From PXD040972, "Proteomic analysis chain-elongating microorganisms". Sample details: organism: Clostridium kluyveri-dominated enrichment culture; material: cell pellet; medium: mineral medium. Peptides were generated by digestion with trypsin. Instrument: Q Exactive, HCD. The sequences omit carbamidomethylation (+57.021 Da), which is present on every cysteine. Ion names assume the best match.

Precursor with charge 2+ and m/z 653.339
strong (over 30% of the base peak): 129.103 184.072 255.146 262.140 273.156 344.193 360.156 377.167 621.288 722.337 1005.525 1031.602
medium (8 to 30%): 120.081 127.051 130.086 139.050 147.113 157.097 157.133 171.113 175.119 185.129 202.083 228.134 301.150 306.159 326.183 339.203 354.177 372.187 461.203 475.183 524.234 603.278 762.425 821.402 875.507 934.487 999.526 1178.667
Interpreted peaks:
mz,ion
147.113,y1 +K
262.140,y2 +D
377.167,y3 +N(+0.98)
524.234,y4 +F
621.288,y5 +P
722.337,y6 +T
821.402,y7 +V
934.487,y8 +I
1005.525,y9 +A
202.083,b3 +GSG
301.150,b4 +V
372.187,b5 +A
129.103,y1-H2O
130.086,y1-NH3
603.278,y5-H2O
127.051,b2-H2O
184.072,b3-H2O
354.177,b5-H2O
273.156,a4
344.193,a5
157.097,int GV
157.133,int AI-CO
171.113,int VA
185.129,int AI
228.134,int GVA
360.156,int PFN(+0.98)
461.203,int TPFN(+0.98)
475.183,int PFN(+0.98)D
120.081,Imm-F
What it could be:
1. GSGVAIVTPFN(+0.98)DK	almost certain, 99%
Formula: C58H92N14O20
Observed mass: 1304.663 Da
Residues whose order the peaks leave open: G1-G3